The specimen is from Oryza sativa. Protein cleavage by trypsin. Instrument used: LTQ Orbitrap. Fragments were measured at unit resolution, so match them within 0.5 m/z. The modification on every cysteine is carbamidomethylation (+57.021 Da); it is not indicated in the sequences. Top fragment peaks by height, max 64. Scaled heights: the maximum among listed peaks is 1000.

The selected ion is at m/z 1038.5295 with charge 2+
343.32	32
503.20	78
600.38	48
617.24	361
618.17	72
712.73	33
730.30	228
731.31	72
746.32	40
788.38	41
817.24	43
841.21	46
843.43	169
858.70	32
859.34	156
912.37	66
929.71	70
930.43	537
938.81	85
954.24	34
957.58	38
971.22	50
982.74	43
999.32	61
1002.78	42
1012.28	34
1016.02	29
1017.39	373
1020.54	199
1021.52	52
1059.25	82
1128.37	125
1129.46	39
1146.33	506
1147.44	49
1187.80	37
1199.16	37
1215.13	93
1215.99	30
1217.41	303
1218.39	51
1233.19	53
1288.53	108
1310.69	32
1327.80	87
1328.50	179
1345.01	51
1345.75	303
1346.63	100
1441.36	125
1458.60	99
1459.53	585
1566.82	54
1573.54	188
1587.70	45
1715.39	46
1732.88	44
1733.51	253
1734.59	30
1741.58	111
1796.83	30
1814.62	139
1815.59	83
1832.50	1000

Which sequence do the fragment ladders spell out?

Precursor m/z 1038.5295, charge 2+, neutral mass 2075.044 Da.

The y series is read from the C-terminus and starts from water plus a proton (19.018):
y(n) 343.32: +324.30 = a gap (residues unknown)
y(n) 503.20: +159.88 = C(+57.02)
y(n) 617.24: +114.04 = N
y(n) 730.30: +113.06 = L/I
y(n) 843.43: +113.13 = L/I
y(n) 1017.39: +173.96 = perhaps S + S
y(n) 1146.33: +128.94 = E
y(n) 1217.41: +71.08 = A
y(n) 1288.53: +71.12 = A
y(n) 1345.75: +57.22 = G
y(n) 1458.60: +112.85 = L/I
y(n) 1587.70: +129.10 = E
From the last y ion up to MH+: 488.35 = a gap (residues unknown)

b series | from N-terminus | start H+ (1.007):
b(n) 788.38: +787.37 = a gap (residues unknown)
b(n) 859.34: +70.96 = A
b(n) 1059.25: +199.91 = tentatively A + E, or L/I + S, or T + V, order unknown
b(n) 1459.53: +400.28 = a gap (residues unknown)
b(n) 1573.54: +114.01 = N
b(n) 1733.51: +159.97 = C(+57.02)
b(n) 1832.50: +98.99 = V
How far from the last b ion to MH+ minus water? 225.54 = tentatively K/Q + P, order unknown

Sequence with mass gaps: {488.35}ELGAAE{173.96}LLNCV{225.54}. Read L as L or I.

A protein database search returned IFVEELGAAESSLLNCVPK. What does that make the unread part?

IFVE accounts for the 488.35 gap (calc. 488.263).
SS accounts for the 173.96 gap (calc. 174.064).
PK accounts for the 225.54 gap (calc. 225.148).
The peptide's calculated mass is 2075.061 Da.

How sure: 0.99
Fragment ions: 343.32: y3; 503.20: y4; 617.24: y5; 730.30: y6; 843.43: y7; 1017.39: y9; 1146.33: y10; 1217.41: y11; 1288.53: y12; 1345.75: y13; 1458.60: y14; 1587.70: y15; 858.70: y16(2+); 788.38: b7; 859.34: b8; 1059.25: b10; 1459.53: b14; 1573.54: b15; 1733.51: b16; 1832.50: b17; 999.32: y9-H2O; 841.21: b8-H2O; 1814.62: b17-H2O; 930.43: y8 or b9; 1128.37: b11-H2O or y10-H2O; 1328.50: b13-H2O or y13-NH3; 1147.44: y10+i; 1218.39: y11+i; 1734.59: b16+i